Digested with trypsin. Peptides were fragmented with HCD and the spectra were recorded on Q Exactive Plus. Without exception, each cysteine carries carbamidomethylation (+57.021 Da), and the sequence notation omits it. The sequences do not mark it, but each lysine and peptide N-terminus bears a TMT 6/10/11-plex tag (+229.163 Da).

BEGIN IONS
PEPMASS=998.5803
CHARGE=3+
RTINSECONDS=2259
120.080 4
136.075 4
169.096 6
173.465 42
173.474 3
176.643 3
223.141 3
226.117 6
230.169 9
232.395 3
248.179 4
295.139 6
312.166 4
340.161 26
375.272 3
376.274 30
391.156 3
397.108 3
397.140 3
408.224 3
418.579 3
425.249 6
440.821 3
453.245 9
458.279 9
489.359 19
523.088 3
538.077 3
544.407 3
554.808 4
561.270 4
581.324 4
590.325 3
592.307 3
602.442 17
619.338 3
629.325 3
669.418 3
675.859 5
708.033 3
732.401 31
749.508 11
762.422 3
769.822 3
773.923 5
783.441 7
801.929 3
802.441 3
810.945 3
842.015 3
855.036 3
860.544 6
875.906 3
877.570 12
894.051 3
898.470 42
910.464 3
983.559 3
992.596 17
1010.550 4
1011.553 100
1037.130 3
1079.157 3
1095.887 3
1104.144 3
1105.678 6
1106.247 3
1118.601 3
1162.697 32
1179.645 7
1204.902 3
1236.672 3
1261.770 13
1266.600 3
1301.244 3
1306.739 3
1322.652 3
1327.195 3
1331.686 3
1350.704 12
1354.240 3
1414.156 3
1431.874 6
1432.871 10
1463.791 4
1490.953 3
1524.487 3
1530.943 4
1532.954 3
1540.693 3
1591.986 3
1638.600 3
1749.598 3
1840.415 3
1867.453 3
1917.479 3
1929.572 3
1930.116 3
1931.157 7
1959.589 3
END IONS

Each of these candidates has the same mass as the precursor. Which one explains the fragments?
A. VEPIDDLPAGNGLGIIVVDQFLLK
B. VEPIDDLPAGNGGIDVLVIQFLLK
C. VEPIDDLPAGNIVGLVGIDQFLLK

Answer: C

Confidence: firm
Annotated peaks:
376.274: y1
489.359: y2
602.442: y3
749.508: y4
877.570: y5
992.596: y6
1105.678: y7
1162.697: y8
1261.770: y9
1431.874: y11
1530.943: y12
458.279: b2
783.441: b5
898.470: b6
1011.553: b7
1179.645: b9
1236.672: b10
1350.704: b11
1463.791: b12
860.544: y5-NH3
983.559: a7
169.096: internal PA
226.117: internal PAG
340.161: internal PAGN
453.245: internal PAGNI
120.080: immonium F
230.169: tag ion